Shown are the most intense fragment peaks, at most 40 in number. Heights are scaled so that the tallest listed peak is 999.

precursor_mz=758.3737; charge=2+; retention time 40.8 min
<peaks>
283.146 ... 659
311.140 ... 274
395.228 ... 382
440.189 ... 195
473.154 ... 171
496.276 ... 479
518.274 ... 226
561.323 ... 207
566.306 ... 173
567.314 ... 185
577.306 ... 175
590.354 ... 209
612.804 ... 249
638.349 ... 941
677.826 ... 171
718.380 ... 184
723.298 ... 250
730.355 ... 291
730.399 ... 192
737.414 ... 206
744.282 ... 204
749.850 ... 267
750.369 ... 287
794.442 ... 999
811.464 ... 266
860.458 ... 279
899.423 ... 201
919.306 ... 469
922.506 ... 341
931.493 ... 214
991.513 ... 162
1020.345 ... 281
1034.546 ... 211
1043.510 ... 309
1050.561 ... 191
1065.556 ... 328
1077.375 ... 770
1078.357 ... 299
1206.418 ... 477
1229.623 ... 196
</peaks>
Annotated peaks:
y3: 395.228
y4: 496.276
y5: 567.314
y6: 638.349
y7: 737.414
y8: 794.442
y9: 922.506
y10: 1050.561
y11++: 612.804
parent-NH3++: 749.850
Suggested sequence: FGSC(pam)QQGVAATFTK
Confidence: 0.99
Monoisotopic mass: 1514.7188 Da
Precursor mass error: +9.3 ppm
From protein: Integrin alpha-6 (ITGA6, P23229)
Position in protein: 185-198
Organism: Homo sapiens
Residues the ladder does not order: F1-S3, F12-K14

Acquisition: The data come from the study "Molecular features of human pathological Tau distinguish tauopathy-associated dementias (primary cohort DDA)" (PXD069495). The origin of the sample is Homo sapiens. Digested with trypsin. Acquisition was done on timsTOF Pro.